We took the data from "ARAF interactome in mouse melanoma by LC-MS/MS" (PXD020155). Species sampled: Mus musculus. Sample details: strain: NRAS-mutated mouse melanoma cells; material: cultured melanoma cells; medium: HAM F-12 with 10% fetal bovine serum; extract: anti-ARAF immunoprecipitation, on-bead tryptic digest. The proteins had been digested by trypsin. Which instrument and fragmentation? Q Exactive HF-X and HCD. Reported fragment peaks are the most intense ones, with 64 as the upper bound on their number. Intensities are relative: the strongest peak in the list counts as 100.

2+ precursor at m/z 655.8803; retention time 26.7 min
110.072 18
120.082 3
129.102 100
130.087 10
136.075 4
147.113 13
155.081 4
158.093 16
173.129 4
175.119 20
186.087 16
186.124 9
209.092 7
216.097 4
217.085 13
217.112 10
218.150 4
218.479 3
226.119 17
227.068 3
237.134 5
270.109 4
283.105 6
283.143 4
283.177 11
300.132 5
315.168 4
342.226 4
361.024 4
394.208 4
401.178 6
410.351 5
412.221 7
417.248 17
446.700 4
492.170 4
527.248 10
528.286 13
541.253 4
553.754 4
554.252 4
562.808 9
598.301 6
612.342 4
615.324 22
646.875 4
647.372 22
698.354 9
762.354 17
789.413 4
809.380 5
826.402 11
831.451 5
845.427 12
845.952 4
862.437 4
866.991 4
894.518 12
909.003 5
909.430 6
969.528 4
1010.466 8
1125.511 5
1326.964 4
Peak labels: 175.119 is y1+, 417.248 is y3+, 969.528 is y8+, 186.124 is b2+, 342.226 is b3+, 894.518 is b8+, 158.093 is y1-NH3+, 646.875 is p-H2O++, 647.372 is p-NH3++
Call: KGRVLPQDLER, 0.90
Chemical formula: C56H99N19O17
Monoisotopic mass: 1309.7466 Da
Error: -0.4 ppm
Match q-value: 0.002
Species: Mus musculus
Stretches of unproven order: K1-G2, V4-D8, L9-E10
Further peaks fit a co-eluting peptide: NANTFM(+15.99)SPQQR, charge 2, m/z 655.30; its peaks: 186.087 is b2+, 300.132 is b3+, 401.178 is b4+, 528.286 is y4+, 615.324 is y5+, 762.354 is y6+, 909.430 is y7+